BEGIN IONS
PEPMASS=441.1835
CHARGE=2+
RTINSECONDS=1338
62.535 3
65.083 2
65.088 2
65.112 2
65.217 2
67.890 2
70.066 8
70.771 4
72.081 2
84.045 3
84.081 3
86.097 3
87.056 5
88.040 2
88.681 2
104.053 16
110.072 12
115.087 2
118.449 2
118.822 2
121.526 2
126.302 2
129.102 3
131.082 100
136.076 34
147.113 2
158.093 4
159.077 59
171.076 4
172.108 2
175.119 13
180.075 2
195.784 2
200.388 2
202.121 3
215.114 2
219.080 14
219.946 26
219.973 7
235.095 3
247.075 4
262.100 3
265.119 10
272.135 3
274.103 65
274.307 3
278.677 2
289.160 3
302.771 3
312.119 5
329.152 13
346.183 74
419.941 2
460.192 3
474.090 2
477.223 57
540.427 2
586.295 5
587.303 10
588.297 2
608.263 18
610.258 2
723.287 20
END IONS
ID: SADMMGGGR - 99%
Modified residues: none
Elemental formula: C32H56N12O13S2
Theoretical neutral mass: 880.3531 Da
Mass error: -0.8 ppm
Cleavages seen: 6 of 8
Protein: AFG3 like matrix AAA peptidase subunit 2, isoform A (Afg3l2, Q8T4G5)
Residues: 291-299
Taxon: Drosophila melanogaster
Ion assignments: y1 (175.119), y3 (289.160), y4 (346.183), y5 (477.223), y6 (608.263), y7 (723.287), b2 (159.077), b3 (274.103), y1-NH3 (158.093), y2-NH3 (215.114), y3-NH3 (272.135), y4-NH3 (329.152), y5-NH3 (460.192), a2 (131.082), int DM-CO (219.080), int DM (247.075), D immonium (88.040), M immonium (104.053)

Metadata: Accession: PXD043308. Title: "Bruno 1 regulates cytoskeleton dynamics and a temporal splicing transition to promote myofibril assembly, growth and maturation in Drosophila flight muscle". The sample was sourced from Drosophila melanogaster. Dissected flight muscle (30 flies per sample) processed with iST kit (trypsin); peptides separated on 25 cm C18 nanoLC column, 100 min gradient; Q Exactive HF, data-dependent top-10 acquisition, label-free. Recorded for this sample: material: flight muscle. The peptides result from digestion with trypsin. Precursors were fragmented using HCD; instrument: Q Exactive HF.